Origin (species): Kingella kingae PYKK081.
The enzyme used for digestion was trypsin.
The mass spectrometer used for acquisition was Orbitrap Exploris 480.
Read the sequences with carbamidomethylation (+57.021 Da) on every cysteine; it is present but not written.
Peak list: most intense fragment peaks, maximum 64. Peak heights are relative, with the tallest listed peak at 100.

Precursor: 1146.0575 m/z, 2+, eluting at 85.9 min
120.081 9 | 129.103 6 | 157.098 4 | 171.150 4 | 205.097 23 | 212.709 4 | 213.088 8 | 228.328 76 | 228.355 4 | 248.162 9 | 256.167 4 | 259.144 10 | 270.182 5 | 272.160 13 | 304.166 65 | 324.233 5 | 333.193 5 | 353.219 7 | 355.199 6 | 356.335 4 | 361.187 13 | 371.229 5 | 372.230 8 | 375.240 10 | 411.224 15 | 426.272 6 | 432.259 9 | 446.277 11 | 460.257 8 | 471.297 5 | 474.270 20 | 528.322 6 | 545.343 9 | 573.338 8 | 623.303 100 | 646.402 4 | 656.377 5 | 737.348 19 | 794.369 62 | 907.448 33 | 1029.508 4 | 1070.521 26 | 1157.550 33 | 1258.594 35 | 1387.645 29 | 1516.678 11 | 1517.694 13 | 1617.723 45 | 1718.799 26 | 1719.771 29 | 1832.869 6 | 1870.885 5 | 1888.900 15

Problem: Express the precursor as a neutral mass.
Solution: 2290.100 Da, i.e. (m/z − 1.00728) × 2.

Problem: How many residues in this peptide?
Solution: Peptide length = 21 residues.

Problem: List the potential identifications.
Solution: {"FGVVGLTTEETSYLGNPDYTK": "near certain, 99%"}

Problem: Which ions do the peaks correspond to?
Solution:
mz,ion
248.162,y2
411.224,y3
623.303,y5
737.348,y6
794.369,y7
907.448,y8
1070.521,y9
1157.550,y10
1258.594,y11
1387.645,y12
1516.678,y13
1617.723,y14
1718.799,y15
1888.900,y17
205.097,b2
304.166,b3
460.257,b5
573.338,b6
129.103,y1-H2O
1870.885,y17-H2O
656.377,b7-H2O
432.259,a5
545.343,a6
157.098,int. GV
213.088,int. PD
256.167,int. GVV
270.182,int. VGL
272.160,int. GLT
371.229,int. VGLT
120.081,F immonium
1517.694,y13 13C

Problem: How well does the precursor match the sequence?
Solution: Calc. m/z 1146.0575, error 0.0 ppm.